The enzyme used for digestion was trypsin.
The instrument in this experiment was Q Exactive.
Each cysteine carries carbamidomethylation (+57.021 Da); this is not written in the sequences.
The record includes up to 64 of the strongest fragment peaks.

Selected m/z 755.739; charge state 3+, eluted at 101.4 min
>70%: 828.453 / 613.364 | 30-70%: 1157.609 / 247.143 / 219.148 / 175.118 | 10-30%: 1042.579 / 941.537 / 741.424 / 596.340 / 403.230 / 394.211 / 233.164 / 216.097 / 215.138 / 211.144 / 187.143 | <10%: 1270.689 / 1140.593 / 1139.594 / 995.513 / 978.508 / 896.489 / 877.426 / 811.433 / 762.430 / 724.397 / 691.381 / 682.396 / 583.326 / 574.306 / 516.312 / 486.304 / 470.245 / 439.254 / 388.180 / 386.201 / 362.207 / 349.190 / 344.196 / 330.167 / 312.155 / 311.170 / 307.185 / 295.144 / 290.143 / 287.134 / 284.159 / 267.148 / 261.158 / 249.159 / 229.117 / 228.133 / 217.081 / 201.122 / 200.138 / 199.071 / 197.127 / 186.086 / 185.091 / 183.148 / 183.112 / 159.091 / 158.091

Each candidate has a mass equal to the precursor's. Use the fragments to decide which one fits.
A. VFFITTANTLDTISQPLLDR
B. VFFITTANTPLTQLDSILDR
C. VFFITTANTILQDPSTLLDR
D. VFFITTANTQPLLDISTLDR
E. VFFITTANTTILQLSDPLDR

Answer A: VFFITTANTLDTISQPLLDR. Matched b and y fragment ions: 15 for A, 8 for B, 9 for C, 7 for D and 7 for E.

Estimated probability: 0.99
Peak annotations: y1 at 175.118, y2 at 290.143, y3 at 403.230, y4 at 516.312, y5 at 613.364, y5 2+ at 307.185, y6 at 741.424, y7 at 828.453, y8 at 941.537, y9 at 1042.579, y10 at 1157.609, y11 at 1270.689, b2 at 247.143, b3 at 394.211, b9 at 995.513, y1-NH3 at 158.091, y3-NH3 at 386.201, y5-NH3 at 596.340, y6-NH3 at 724.397, y6-H2O 2+ at 362.207, y7-NH3 at 811.433, y10-H2O at 1139.594, y10-NH3 at 1140.593, b6-H2O at 691.381, a2 at 219.148, internal IS-H2O at 183.112, internal PL-CO at 183.148, internal AN at 186.086, internal IT-CO at 187.143, internal IT-H2O at 197.127, internal DT-H2O at 199.071, internal IS at 201.122, internal PL at 211.144, internal IT at 215.138, internal NT at 216.097, internal DT at 217.081, internal LD at 229.117, internal FI-CO at 233.164, internal FI at 261.158, internal FF-CO at 267.148, internal TAN at 287.134, internal FF at 295.144, internal TLD-H2O at 312.155, internal TLD at 330.167, internal TTAN at 388.180, internal PLLD at 439.254